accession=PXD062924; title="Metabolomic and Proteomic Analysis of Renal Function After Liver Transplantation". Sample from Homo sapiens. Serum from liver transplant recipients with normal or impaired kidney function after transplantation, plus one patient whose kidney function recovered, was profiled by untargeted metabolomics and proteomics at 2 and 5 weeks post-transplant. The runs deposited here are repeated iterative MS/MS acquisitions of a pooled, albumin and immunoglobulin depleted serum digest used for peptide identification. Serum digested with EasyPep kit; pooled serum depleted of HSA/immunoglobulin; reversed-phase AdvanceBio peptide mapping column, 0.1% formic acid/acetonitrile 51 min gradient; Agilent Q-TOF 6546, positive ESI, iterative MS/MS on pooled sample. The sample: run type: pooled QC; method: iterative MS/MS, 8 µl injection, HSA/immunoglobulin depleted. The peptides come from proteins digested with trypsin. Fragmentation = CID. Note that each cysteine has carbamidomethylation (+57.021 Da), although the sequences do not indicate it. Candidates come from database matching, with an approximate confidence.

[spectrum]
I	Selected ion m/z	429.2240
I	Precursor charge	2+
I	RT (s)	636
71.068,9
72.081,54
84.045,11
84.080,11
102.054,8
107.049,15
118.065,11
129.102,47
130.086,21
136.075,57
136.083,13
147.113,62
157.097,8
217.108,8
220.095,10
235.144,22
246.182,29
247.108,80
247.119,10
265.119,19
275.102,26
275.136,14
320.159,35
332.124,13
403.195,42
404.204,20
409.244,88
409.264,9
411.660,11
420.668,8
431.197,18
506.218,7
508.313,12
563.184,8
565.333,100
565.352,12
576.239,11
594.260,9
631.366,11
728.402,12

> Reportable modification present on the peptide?
No, there is none to report.

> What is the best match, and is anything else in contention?
EYGVYVK 99%

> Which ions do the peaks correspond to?
y1+ 147.11 | y2+ 246.18 | y3+ 409.24 | y4+ 508.31 | y5+ 565.33 | y6+ 728.40 | y1-H2O+ 129.10 | y1-NH3+ 130.09 | b2-H2O+ 275.10 | b3-H2O+ 332.12 | b4-H2O+ 431.20 | b5-H2O+ 594.26 | a1+ 102.05 | a2+ 265.12 | int. GV 157.10 | int. YGV 320.16 | immonium V 72.08 | immonium E-H2O 84.05 | immonium K-NH3 84.08 | immonium Y 136.08

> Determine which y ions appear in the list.
y1, y2, y3, y4, y5 and y6.

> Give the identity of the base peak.
Assignment for m/z 565.333: y5+, i.e. the last 5 residues (GVYVK), charge 1+.